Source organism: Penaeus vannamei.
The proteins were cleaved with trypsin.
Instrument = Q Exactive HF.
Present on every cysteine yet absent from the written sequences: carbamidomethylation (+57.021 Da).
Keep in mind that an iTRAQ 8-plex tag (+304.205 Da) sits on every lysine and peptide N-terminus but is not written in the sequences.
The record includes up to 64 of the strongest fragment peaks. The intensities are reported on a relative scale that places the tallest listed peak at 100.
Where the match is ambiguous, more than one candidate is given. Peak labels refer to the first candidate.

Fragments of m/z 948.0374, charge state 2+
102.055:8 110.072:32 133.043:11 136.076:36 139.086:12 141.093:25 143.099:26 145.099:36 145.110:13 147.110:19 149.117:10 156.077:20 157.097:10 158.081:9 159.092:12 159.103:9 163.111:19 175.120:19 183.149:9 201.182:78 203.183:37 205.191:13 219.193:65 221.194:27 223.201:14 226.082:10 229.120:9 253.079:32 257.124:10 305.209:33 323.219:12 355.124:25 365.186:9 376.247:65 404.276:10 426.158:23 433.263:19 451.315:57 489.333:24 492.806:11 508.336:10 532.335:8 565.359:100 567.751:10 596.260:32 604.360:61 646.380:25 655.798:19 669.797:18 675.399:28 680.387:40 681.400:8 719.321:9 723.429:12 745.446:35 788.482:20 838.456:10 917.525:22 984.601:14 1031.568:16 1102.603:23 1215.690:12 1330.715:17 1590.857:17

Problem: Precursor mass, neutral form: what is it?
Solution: 1894.060 Da, i.e. (m/z − 1.00728) × 2.

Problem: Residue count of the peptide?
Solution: The peptide is 12 residues long.

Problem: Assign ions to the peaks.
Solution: 451.32 y1 +K | 565.36 y2 +N | 680.39 y3 +N[Deamidated] | 376.25 b1 +A | 489.33 b2 +L | 604.36 b3 +D | 675.40 b4 +A | 788.48 b5 +L | 917.53 b6 +E | 1031.57 b7 +N | 1102.60 b8 +A | 1215.69 b9 +L | 1330.72 b10 +N[Deamidated] | 102.06 imm E

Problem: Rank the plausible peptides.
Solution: ALDALENALN[Deamidated]NK, probability 0.99

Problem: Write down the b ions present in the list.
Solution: b1, b2, b3, b4, b5, b6, b7, b8, b9 and b10.

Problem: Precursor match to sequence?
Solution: Theoretical m/z = 948.0383, thus error = -1.0 ppm.

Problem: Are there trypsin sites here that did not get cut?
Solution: None.

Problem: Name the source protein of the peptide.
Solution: Putative spectrin beta chain, non-erythrocytic 2 isoform X1 (C7M84_022168, A0A423U7J3), residues 1355 to 1366 (other genes whose proteins hold it: 1).